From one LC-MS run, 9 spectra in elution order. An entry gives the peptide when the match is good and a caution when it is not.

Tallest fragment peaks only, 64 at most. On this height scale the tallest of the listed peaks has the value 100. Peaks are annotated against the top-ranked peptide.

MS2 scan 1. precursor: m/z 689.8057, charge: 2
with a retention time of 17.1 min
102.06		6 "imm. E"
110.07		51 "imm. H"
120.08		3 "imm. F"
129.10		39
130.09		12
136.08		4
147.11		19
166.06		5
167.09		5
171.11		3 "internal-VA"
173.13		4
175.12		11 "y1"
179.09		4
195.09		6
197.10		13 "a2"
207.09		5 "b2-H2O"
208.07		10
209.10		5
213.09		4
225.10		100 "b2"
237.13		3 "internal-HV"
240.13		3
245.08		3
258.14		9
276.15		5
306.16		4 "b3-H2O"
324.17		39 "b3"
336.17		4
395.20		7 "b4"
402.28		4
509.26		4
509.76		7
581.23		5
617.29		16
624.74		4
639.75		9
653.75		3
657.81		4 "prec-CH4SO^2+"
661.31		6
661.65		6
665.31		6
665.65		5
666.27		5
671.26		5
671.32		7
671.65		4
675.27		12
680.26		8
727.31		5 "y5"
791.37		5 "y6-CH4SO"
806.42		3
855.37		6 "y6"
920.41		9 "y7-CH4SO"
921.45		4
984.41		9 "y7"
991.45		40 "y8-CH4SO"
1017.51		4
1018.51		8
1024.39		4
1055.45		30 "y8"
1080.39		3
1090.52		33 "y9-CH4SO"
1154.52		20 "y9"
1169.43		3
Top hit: SHVAEQEEM(+15.99)FR, 99%
Error: -1.1 ppm
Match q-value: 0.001
From protein: Inter-alpha-trypsin inhibitor heavy chain H4 (ITIH4, Q3T052)
Observed mass: 1377.597 Da

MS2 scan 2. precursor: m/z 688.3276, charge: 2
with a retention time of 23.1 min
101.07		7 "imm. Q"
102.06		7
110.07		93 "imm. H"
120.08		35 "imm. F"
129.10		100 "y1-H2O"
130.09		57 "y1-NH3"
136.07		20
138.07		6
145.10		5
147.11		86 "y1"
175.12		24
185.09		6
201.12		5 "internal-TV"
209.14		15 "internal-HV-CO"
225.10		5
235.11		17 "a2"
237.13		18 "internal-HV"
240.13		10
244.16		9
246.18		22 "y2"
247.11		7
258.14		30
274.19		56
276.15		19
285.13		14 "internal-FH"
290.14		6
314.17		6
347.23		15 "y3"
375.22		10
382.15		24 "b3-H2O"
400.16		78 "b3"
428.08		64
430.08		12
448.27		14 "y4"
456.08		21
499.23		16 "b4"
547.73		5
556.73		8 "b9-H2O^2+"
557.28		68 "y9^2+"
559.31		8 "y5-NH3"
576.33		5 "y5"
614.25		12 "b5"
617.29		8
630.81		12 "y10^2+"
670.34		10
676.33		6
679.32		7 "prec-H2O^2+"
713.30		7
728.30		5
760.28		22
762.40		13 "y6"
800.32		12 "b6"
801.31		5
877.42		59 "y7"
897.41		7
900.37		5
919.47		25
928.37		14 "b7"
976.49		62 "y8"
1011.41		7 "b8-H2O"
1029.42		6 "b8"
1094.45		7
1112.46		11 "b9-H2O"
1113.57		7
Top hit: DFHVDE(+57.02)QTTVK, 75%
Observed mass: 1374.641 Da

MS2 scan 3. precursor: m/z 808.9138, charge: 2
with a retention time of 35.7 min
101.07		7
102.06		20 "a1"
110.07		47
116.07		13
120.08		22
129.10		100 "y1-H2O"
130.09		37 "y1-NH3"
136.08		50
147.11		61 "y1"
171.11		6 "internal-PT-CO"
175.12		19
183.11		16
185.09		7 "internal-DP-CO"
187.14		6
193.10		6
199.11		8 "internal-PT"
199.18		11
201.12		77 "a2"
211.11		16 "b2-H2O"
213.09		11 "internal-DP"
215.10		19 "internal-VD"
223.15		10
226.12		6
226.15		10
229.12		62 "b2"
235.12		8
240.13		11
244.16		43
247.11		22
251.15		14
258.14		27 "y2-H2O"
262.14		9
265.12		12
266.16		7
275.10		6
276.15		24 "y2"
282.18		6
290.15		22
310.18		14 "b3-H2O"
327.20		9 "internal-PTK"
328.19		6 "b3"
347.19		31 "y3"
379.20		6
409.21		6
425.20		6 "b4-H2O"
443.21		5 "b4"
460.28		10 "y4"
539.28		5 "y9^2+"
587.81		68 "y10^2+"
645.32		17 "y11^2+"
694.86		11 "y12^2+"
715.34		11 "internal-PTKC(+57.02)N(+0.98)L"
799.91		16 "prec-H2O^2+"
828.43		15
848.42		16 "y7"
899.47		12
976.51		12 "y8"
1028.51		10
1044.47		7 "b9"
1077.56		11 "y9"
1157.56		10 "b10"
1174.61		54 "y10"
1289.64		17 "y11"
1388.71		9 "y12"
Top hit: EVVDPTKC(+57.02)N(+0.98)LLAEK, 99%
Error: +0.2 ppm
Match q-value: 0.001
From protein: Alpha-2-HS-glycoprotein (AHSG, P12763)
Observed mass: 1615.813 Da

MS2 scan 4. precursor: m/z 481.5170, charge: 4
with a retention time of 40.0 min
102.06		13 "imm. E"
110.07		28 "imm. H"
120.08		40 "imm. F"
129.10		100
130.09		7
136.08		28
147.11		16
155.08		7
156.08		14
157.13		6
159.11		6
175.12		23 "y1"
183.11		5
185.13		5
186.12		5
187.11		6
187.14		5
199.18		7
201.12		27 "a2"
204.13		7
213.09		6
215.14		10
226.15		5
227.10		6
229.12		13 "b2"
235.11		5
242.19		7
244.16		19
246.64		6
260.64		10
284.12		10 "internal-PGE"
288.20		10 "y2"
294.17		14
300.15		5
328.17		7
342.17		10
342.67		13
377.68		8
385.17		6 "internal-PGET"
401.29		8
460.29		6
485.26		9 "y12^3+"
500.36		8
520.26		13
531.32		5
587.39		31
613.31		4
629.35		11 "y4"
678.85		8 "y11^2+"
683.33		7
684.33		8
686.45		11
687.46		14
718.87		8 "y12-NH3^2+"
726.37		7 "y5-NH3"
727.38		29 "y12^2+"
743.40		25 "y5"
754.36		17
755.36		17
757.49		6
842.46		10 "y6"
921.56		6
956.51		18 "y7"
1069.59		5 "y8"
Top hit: VELKPGETLNVNFH(+57.02)LR, 75%
Observed mass: 1922.039 Da

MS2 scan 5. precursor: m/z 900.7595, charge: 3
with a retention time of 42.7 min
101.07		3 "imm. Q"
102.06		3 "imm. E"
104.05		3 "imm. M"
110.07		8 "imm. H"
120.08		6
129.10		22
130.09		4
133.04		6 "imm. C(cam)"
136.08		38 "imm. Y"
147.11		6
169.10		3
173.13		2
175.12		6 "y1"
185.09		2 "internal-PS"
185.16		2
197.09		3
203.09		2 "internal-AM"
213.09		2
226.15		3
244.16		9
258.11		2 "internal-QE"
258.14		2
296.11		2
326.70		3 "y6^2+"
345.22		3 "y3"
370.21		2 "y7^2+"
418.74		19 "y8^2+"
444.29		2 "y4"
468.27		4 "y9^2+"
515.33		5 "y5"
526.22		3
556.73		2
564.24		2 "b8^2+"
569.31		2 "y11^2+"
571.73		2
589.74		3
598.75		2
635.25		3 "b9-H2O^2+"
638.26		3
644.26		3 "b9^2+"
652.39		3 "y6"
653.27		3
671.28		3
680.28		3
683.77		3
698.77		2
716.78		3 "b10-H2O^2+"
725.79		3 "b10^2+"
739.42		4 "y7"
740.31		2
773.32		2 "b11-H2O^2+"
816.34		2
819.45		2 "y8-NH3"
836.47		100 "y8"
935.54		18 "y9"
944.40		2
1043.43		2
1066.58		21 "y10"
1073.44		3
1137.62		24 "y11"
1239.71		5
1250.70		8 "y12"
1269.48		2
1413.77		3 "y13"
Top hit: K(+162.05)SVDDYQEC(+57.02)YLAMVPSHAVVAR, 55%
Observed mass: 2699.257 Da

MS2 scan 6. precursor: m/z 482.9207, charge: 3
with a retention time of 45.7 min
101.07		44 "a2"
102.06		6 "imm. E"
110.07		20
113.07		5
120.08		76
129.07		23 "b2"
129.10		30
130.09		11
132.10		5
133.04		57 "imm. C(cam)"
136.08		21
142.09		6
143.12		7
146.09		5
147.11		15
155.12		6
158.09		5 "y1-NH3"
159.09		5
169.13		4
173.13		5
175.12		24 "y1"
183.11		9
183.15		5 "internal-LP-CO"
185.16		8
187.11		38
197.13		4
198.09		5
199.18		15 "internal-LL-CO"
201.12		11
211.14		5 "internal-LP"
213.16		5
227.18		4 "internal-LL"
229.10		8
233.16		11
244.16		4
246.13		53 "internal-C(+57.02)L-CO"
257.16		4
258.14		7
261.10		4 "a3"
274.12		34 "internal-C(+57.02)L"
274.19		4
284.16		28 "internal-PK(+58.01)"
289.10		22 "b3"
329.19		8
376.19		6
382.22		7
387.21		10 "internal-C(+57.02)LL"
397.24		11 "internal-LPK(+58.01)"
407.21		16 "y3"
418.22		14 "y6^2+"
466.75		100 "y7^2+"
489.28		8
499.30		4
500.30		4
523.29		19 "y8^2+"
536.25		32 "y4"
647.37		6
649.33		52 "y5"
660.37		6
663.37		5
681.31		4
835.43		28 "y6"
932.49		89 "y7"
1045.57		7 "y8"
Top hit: GAC(+57.02)LLPK(+58.01)IETMR, 75%
Observed mass: 1445.740 Da

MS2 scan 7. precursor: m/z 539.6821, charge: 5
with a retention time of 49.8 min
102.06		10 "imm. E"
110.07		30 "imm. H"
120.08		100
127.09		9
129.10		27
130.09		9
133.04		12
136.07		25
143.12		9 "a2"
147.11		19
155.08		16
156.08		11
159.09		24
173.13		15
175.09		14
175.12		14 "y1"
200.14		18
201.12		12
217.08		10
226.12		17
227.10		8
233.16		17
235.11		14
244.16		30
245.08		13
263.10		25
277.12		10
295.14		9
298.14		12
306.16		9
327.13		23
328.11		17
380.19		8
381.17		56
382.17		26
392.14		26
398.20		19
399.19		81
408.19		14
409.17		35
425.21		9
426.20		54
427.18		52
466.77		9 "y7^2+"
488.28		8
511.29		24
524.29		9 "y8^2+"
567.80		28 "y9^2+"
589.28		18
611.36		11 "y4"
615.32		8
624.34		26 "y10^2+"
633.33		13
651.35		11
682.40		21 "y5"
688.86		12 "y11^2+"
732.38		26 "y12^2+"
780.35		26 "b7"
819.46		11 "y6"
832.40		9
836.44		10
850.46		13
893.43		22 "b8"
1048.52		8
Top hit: AVEHLDDLPGALSELSDLHAHK(+58.01)LR, 70%
Observed mass: 2693.374 Da

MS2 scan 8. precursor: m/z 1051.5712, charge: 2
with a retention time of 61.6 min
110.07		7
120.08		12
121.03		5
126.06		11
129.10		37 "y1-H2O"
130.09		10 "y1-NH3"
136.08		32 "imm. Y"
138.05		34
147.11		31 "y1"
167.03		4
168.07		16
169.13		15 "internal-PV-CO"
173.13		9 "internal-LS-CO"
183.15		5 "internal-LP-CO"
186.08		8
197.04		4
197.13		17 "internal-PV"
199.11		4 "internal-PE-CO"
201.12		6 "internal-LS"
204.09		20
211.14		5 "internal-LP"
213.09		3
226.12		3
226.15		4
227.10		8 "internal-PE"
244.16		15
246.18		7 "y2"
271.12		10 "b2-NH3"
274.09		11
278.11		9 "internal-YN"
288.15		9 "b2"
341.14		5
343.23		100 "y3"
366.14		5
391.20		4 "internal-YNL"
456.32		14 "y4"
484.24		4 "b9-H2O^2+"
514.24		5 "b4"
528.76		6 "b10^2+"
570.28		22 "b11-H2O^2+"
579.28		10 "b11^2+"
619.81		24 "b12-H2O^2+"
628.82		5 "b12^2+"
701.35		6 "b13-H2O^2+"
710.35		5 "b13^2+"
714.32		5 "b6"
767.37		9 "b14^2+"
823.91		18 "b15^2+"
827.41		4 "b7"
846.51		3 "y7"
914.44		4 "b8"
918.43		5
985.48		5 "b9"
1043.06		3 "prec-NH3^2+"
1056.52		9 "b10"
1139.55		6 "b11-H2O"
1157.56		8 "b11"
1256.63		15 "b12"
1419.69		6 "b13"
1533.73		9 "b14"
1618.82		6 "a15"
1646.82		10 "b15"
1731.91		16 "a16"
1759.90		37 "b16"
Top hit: MRPEAELSAATVYNLLPVK, 99%
Error: +1.8 ppm
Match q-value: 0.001
From protein: Alpha-2-macroglobulin (A2M, Q7SIH1)
Observed mass: 2101.128 Da

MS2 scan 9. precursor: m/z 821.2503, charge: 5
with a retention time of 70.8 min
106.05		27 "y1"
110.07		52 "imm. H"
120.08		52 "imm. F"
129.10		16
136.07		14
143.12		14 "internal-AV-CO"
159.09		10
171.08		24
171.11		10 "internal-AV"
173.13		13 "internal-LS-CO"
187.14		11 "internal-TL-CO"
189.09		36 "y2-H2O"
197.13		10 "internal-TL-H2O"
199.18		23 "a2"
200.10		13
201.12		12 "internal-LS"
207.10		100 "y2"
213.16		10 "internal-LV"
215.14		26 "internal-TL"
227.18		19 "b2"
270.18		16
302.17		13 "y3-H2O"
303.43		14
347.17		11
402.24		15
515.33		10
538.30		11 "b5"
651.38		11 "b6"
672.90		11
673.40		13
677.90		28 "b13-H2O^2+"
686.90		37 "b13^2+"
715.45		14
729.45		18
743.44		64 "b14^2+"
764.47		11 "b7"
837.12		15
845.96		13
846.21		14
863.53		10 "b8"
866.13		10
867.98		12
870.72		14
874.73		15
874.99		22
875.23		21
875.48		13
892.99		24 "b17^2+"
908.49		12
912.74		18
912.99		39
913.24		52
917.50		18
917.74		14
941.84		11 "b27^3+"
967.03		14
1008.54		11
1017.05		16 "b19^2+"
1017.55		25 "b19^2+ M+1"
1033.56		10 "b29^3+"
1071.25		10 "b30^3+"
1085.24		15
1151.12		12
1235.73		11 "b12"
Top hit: LLSHSLLVTLASHLPSDFTPAVHASLDKFLANVSTVLTS, 90%
Error: +0.0 ppm
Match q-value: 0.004
From protein: Hemoglobin subunit alpha (HBA, P01966)
Observed mass: 4101.215 Da

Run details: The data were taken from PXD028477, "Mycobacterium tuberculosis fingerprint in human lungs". Organisms in this study: Homo sapiens and Mycobacterium tuberculosis H37Rv. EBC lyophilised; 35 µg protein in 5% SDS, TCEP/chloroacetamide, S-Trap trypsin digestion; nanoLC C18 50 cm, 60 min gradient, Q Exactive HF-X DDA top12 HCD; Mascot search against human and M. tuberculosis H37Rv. Protease: trypsin. Source instrument: Q Exactive HF-X.